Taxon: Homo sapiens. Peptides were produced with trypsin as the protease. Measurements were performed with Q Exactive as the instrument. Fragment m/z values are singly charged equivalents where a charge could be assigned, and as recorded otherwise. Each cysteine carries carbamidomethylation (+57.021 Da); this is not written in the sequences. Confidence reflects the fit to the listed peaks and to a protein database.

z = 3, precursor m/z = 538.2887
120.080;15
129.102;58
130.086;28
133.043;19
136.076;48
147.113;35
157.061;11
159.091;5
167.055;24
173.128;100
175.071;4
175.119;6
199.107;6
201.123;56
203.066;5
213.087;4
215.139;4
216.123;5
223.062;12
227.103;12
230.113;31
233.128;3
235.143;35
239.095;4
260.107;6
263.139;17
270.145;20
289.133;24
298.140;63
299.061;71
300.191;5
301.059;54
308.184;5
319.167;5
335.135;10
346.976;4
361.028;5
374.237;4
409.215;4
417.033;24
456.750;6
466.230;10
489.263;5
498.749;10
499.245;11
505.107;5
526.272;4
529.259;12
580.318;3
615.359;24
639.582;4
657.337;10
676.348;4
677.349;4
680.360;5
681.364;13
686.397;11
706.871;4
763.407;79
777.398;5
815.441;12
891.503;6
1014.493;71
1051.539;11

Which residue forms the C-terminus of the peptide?
The residue is arginine (R).

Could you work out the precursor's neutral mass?
Taking the proton mass 1.00728 off the m/z and then multiplying by 3 gives 1611.844 Da.

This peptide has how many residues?
The peptide has 14 residues.

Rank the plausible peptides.
  SLVYVCKPTFVGSR [99%]

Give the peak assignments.
120.080 imm. F, 133.043 imm. C(cam), 136.076 imm. Y, 173.128 a2+, 175.119 y1+, 201.123 b2+, 300.191 b3+, 526.272 y9++, 657.337 y11++, 706.871 y12++, 763.407 y7+, 891.503 y8+, 1051.539 y9+